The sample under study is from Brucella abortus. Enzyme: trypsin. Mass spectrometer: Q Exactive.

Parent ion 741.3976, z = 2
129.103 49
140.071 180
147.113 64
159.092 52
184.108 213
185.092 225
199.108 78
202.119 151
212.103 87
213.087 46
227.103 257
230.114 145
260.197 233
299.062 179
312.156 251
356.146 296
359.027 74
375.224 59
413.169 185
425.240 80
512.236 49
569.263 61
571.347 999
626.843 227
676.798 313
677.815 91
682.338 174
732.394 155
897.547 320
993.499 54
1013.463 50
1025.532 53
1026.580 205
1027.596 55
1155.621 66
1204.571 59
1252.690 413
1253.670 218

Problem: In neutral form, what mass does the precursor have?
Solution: Evaluating 2 × (m/z − 1.00728) gives 1480.781 Da.

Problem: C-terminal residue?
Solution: It is lysine (K).

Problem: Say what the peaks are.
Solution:
- y1 +K, 147.113
- y2 +L, 260.197
- y3 +D, 375.224
- y5 +PV, 571.347
- y9, 897.547
- y10 +E, 1026.580
- y11 +E, 1155.621
- y12 +P, 1252.690
- y12²⁺, 626.843
- b2 +QT, 230.114
- y1-H2O, 129.103
- b2-H2O, 212.103
- b2-NH3, 213.087
- a2, 202.119
- prec-H2O²⁺, 732.394
- int(TP), 199.108
- int(PE), 227.103
- int(PVD), 312.156
- int(PEE), 356.146
- int(PEEG), 413.169
- int(IPVD), 425.240
- int(PEEGV), 512.236

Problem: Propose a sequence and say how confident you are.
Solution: QTPEEGVGIPVDLK
Assignment confidence: 0.99

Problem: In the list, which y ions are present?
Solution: y1, y2, y3, y5, y9, y10, y11 and y12.

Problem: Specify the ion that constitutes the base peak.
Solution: The peak at m/z 571.347 belongs to y5, i.e. the last 5 residues (PVDLK), charge 1+.

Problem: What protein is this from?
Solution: Invasion associated locus B family protein (BruAb1_0488, Q57EQ1), residues 175 to 188.

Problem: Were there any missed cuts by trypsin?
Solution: Missed sites: 0.